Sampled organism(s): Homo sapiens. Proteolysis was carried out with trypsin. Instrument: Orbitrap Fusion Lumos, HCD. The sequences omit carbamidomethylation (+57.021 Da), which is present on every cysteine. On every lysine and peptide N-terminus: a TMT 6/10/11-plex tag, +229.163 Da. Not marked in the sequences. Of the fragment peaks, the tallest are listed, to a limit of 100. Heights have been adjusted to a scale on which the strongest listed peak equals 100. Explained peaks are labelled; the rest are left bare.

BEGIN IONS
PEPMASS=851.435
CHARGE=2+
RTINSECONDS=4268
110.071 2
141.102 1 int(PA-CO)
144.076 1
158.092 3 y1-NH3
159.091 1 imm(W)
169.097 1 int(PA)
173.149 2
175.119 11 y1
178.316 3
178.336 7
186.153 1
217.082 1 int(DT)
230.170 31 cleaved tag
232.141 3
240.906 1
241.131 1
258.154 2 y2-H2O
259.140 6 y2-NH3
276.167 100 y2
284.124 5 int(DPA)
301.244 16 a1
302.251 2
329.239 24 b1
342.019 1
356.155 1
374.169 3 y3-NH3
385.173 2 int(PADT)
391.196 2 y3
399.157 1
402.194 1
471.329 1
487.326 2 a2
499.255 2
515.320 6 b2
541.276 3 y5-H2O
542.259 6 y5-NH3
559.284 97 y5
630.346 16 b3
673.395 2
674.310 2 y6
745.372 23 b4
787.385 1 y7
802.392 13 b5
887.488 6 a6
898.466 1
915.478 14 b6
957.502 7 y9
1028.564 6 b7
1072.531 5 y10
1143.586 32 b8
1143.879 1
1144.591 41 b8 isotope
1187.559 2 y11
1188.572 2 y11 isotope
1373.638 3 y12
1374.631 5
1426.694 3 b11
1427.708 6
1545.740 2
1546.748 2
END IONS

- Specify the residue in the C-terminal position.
  Residue: arginine (R).

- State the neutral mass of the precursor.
  1700.855 Da = 2 × (m/z − 1.00728).

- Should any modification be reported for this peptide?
  No, nothing to report.

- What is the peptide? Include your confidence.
  1. VWDDGIIDPADTR (firm)

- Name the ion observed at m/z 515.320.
  The peak at m/z 515.320 belongs to b2, i.e. the first 2 residues (VW), charge 1+.

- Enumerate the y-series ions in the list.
  y1, y2, y3, y5, y6, y7, y9, y10, y11 and y12.